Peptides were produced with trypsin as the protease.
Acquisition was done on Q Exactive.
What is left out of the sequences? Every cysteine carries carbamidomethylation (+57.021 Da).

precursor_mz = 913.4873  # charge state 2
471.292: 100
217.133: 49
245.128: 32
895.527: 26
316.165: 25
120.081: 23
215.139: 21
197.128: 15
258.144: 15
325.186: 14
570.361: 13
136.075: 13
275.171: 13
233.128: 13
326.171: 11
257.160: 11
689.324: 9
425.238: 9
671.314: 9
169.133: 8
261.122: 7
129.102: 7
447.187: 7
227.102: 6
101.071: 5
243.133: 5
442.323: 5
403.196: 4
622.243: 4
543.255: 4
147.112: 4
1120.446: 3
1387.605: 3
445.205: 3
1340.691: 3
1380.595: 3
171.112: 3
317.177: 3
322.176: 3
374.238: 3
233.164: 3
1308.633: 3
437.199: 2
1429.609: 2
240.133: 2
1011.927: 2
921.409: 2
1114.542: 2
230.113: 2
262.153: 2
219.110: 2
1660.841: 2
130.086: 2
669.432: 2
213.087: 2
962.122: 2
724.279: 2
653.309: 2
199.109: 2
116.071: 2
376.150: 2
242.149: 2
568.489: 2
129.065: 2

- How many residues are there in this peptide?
  17 amino acid residues.

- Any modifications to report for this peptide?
  None to report.

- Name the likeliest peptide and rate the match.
  1. EIPFASGTQPEVVPVQK (0.99)

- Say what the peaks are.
  immonium Q at 101.071, immonium F at 120.081, y1-H2O at 129.102, y1-NH3 at 130.086, y1 at 147.112, internal VP-CO at 169.133, internal VP at 197.128, internal PE-CO at 199.109, a2 at 215.139, internal PF-CO at 217.133, internal FA at 219.110, internal PE at 227.102, internal TQ at 230.113, b2 at 243.133, internal PF at 245.128, y2-H2O at 257.160, y2-NH3 at 258.144, y2 at 275.171, internal PFA at 316.165, b3-H2O at 322.176, internal PVQ at 325.186, internal PEV at 326.171, y3 at 374.238, internal PFAS at 403.196, internal PEVV at 425.238, y4 at 471.292, y5 at 570.361, y6 at 669.432, y8 at 895.527